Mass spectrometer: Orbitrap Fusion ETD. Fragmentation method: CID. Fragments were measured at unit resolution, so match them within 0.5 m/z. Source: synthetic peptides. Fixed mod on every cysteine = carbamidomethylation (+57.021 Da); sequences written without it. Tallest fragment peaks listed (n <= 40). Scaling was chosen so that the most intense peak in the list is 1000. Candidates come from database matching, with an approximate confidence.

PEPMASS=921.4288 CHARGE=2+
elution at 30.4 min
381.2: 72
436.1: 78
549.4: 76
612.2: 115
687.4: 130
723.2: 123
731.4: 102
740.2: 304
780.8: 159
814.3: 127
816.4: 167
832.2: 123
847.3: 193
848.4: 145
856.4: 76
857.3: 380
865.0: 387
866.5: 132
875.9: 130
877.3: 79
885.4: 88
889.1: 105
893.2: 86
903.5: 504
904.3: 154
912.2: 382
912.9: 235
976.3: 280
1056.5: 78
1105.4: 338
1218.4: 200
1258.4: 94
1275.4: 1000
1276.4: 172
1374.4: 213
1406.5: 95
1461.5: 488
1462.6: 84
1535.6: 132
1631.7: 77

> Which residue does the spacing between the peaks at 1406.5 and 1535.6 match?
The residue mass of glutamate (E) is 129.0, which matches the gap of 129.1.

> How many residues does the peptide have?
Length: 16 residues.

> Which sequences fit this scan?
1) LPAVSVGLEECNHECK - 0.99

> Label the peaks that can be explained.
381.2 b4, 436.1 y3, 549.4 b6-18, 731.4 y12^2, 780.8 y13^2, 816.4 y14^2, 847.3 y6, 865.0 y15^2, 866.5 b9, 912.2 p-18^2, 976.3 y7, 1105.4 y8, 1218.4 y9, 1258.4 y10-17, 1275.4 y10, 1276.4 y10 iso1, 1374.4 y11, 1406.5 b13, 1461.5 y12, 1462.6 y12 iso1, 1535.6 b14, 1631.7 y14